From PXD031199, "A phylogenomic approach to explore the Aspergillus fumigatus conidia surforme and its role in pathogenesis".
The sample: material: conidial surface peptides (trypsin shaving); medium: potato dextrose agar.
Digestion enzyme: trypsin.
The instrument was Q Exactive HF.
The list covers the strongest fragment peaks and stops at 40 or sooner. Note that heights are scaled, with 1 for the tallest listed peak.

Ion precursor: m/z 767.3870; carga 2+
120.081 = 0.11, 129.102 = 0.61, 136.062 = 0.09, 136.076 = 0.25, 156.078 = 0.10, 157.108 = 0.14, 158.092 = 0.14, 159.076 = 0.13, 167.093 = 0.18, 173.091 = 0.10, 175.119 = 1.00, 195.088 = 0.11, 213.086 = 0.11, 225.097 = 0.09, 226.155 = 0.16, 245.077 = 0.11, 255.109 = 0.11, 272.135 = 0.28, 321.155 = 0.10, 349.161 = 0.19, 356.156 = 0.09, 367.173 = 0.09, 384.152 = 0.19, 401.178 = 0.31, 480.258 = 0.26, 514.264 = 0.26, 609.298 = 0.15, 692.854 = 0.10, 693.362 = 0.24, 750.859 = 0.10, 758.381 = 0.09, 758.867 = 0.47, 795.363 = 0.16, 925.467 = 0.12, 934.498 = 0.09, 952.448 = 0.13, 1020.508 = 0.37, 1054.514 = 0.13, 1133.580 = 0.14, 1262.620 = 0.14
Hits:
1) RDELPKGEEAAYR, probability 99%
Formula: C65H104N20O23
Mass error: +0.7 ppm
Bond coverage: 7 of 12
Fragment annotation:
- 136.076: immonium Y
- 157.108: y1-H2O
- 158.092: y1-NH3
- 175.119: y1
- 226.155: internal-PK
- 245.077: internal-DE
- 255.109: b2-NH3
- 272.135: b2
- 321.155: y2-NH3
- 384.152: b3-NH3
- 401.178: b3
- 480.258: y4
- 514.264: b4
- 609.298: y5
- 758.381: parent-H2O++
- 758.867: parent-NH3++
- 795.363: y7
- 925.467: b8
- 1020.508: y9
- 1054.514: b9